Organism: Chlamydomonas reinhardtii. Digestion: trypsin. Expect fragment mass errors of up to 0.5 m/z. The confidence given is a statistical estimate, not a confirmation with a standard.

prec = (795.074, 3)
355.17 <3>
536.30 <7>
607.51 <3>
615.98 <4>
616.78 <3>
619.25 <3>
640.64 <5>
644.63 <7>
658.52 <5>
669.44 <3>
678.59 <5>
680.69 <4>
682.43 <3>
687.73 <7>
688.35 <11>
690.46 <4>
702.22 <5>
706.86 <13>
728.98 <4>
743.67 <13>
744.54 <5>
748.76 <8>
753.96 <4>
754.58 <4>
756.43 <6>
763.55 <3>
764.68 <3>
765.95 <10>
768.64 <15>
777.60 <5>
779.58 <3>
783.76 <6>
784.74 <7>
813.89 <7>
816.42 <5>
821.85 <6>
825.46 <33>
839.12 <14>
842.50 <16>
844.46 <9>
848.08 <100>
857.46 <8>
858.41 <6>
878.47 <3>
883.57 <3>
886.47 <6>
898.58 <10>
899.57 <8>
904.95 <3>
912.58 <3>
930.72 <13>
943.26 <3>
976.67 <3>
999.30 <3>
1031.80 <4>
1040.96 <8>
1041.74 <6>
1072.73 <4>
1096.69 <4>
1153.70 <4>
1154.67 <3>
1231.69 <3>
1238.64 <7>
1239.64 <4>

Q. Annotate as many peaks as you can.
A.
842.50: y15-H2O++
743.67: y13++
688.35: b19-H2O+++ or b19-NH3+++
898.58: b8
857.46: y7
756.43: y6
615.98: y10++
1153.70: b11
1096.69: b10
682.43: b6
669.44: y5
1154.67: b11 iso1

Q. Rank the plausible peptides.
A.
1. LRLDLASEPTGPYLTSHVEER | 0.99

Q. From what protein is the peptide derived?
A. Uncharacterized protein (CHLRE_07g322800v5, A0A2K3DJ58), residues 58 to 78.

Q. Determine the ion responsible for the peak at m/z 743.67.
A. That's y13++ at m/z 743.67, in other words the last 13 residues (PTGPYLTSHVEER), charge 2+.